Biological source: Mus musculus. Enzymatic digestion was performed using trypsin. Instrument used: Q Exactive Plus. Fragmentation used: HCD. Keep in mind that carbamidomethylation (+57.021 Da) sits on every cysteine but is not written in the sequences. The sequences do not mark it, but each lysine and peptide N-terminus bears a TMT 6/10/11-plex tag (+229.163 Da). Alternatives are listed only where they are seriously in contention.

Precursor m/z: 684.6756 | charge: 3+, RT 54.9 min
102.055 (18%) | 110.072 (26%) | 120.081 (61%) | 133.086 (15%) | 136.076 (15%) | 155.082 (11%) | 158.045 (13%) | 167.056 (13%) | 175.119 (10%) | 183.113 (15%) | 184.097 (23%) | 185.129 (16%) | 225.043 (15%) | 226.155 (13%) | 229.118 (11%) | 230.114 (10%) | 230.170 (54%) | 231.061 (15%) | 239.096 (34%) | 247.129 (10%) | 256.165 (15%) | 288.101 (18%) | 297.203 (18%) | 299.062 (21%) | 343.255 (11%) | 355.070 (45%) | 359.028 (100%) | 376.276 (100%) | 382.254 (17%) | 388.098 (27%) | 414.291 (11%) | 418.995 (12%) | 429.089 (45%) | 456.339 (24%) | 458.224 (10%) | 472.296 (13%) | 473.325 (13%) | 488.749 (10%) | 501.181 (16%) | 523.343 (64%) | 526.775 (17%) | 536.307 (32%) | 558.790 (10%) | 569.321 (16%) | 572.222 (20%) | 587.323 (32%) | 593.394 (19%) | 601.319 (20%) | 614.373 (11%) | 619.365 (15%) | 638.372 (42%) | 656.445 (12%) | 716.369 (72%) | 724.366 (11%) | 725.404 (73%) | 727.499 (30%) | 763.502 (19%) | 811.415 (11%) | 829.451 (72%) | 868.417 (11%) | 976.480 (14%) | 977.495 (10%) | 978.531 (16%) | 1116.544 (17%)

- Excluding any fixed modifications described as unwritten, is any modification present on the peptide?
  Reportable modification: yes; oxidation on M6 and phosphorylation on S8.

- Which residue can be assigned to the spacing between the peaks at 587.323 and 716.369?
  That is a gap of 129.046, so it matches glutamate (E) (residue mass 129.043).

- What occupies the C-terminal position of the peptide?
  K = lysine.

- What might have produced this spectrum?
  ELDELM[Oxidation]AS[Phospho]LSDFK
How sure: secure

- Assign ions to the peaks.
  [(376.28, "y1"), (725.40, "y4"), (829.45, "b5"), (716.37, "b4"), (523.34, "y2"), (120.08, "immonium F"), (230.17, "whole tag"), (638.37, "y3"), (587.32, "b3"), (102.06, "immonium E"), (1116.54, "b8-H3PO4"), (976.48, "b6"), (472.30, "b2")]

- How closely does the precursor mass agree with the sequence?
  Error +5.4 ppm vs. calculated m/z 684.6719.

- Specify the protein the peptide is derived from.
  Paxillin (Pxn, Q8VI36), residues 265 to 277.